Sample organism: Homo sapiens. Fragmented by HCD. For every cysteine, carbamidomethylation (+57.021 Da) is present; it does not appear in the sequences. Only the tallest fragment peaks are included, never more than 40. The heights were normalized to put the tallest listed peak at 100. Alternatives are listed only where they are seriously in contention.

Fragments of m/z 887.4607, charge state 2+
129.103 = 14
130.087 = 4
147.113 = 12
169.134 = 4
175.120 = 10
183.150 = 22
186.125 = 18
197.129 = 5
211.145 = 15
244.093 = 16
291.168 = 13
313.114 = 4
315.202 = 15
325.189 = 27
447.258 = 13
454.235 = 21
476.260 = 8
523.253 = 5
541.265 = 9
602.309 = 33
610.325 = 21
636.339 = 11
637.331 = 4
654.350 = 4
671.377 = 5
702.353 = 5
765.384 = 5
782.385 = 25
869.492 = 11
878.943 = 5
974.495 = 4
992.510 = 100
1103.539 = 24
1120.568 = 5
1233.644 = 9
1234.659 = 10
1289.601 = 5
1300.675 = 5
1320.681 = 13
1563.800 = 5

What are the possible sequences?
PLNESLQPLGDYGVGSK [high]

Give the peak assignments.
- y_1, 147.113
- y_3, 291.168
- y_5, 447.258
- y_6, 610.325
- y_10, 992.510
- y_11, 1120.568
- y_12, 1233.644
- y_13, 1320.681
- y_15^2, 782.385
- b_2, 211.145
- b_3, 325.189
- b_4, 454.235
- b_5, 541.265
- b_6, 654.350
- y_1-H2O, 129.103
- y_1-NH3, 130.087
- y_10-H2O, 974.495
- y_11-NH3, 1103.539
- b_5-H2O, 523.253
- b_6-H2O, 636.339
- b_7-NH3, 765.384
- a_2, 183.150
- parent-NH3^2, 878.943
- internal NE, 244.093

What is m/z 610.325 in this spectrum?
The annotation at m/z 610.325 is y_6, which stands for the last 6 residues (YGVGSK), charge 1+.

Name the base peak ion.
m/z 992.510 is due to y_10, that is, the last 10 residues (PLGDYGVGSK), charge 1+.

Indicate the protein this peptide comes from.
C-Jun-amino-terminal kinase-interacting protein 3 (MAPK8IP3, Q9UPT6), residues 287 to 303.